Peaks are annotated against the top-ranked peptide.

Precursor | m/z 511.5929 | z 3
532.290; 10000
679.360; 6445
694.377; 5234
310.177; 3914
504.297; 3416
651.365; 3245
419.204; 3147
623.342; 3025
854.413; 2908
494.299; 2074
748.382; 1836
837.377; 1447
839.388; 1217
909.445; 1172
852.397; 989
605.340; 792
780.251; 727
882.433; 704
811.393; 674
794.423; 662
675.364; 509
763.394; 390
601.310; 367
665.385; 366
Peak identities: 532.290 -> b4, 679.360 -> b5, 694.377 -> y6, 310.177 -> y2, 504.297 -> a4, 651.365 -> a5, 419.204 -> b3, 623.342 -> y5, 854.413 -> y7, 494.299 -> y4, 837.377 -> y7-NH3, 839.388 -> b6, 811.393 -> a6
Top hit: DRFLFC[Carbamidomethyl]AEAIYK
ID confidence: 0.99
Modified residues: carbamidomethylation on C6; Elemental formula: C71H105N17O19S; Precursor error: +4.9 ppm; Matched intensity: 85%; Bonds covered: 7 of 11; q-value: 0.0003; Protein match: Ribulose bisphosphate carboxylase large chain (rbcL, O03042); Residues: 216-227; Measured neutral mass: 1531.757 Da

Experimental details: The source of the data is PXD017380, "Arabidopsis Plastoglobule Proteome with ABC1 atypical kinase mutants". The sample was sourced from Arabidopsis thaliana. Conditions of this sample: strain: Col-0; time: 2.5 weeks growth; medium: soil, 16 hour photoperiod. Enzyme: trypsin. The instrument in this experiment was Q Exactive.